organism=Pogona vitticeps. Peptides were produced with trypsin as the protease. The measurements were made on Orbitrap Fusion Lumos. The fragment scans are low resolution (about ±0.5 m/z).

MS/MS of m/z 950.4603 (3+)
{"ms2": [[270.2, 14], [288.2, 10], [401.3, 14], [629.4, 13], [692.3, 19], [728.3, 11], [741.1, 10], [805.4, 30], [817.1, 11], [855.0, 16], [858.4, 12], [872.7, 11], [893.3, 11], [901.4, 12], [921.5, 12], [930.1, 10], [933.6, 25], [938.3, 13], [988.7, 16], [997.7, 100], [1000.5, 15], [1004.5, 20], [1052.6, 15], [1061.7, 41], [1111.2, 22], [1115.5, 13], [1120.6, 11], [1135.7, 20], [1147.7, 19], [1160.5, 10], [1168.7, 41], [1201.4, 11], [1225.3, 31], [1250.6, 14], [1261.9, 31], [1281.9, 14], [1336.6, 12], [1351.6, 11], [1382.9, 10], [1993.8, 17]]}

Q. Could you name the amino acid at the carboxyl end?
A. Arginine (R).

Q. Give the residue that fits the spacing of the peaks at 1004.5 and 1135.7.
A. The observed gap, 131.2, agrees with the residue mass of methionine (M), 131.0.

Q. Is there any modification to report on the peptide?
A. Yes, it bears carbamidomethylation on C22.

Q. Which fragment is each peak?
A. 692.3 y5, 805.4 y6, 933.6 y7, 1004.5 y8, 1135.7 y9, 1250.6 y10, 1351.6 y11, 1993.8 y16, 997.7 y16++, 1061.7 y17++, 1111.2 y18++, 1168.7 y19++, 1225.3 y20++, 817.1 y20+++, 1281.9 y21++, 855.0 y21+++, 921.5 y23+++, 288.2 b3, 401.3 b4, 629.4 b6, 728.3 b7, 1052.6 y17-H2O++, 270.2 b3-H2O

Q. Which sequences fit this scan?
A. SSLLLDVKPWDDETDMAKLEEC(cam)VR, 0.99

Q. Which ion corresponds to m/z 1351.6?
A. That peak, m/z 1351.6, is y11: the last 11 residues (TDMAKLEECVR), charge 1+.

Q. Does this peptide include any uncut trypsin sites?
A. Missed cleavage count: 1; located after K18.

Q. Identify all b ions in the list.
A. b3, b4, b6 and b7.

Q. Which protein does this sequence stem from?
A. Elongation factor 1-beta (EEF1B2, A0A6J0SJ64), residues 139 to 162.